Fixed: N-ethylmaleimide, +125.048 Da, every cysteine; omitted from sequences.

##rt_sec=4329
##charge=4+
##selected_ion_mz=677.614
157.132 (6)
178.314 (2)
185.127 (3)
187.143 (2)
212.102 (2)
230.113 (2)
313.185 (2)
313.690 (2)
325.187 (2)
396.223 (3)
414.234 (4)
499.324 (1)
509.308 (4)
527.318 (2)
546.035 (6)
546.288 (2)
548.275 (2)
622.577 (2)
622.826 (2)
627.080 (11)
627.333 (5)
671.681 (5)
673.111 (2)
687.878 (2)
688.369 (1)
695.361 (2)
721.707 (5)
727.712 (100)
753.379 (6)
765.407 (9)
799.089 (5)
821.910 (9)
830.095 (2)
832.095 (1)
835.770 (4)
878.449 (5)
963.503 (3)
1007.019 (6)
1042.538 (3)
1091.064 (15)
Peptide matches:
- ALQTLPASGLLHSYSVWQEPRPTR, 0.90
Molecular formula: C122H191N35O35 | Calculated mass: 2706.4242 Da | Explained intensity: 80% | Bond coverage: 11 of 23 | Order not fixed by the main ion series: A1-L2, G9-L10, S13-E19, P20-R24
Fragment annotation:
- y5^2, 313.690
- y12^2, 753.379
- y13^2, 821.910
- y13^3, 548.275
- y14^2, 878.449
- y16^2, 963.503
- y17^2, 1007.019
- y17^3, 671.681
- y18^2, 1042.538
- y18^3, 695.361
- y19^2, 1091.064
- y19^3, 727.712
- y20^3, 765.407
- y21^3, 799.089
- b2, 185.127
- b3, 313.185
- b4, 414.234
- b5, 527.318
- b4-18, 396.223
- b5-18, 509.308
- a2, 157.132
- a5, 499.324
- precursor-18^4, 673.111
- QT-18 internal, 212.102
- QT internal, 230.113

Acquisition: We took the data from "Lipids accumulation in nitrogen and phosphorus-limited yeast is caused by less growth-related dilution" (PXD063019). Species listed for the study: Yarrowia lipolytica and Rhodotorula toruloides. Experimental condition: strain: IFO0880; material: cells; method: label-free data-dependent acquisition, Orbitrap Fusion Lumos. Digestion protease: trypsin. Fragmentation was carried out by HCD.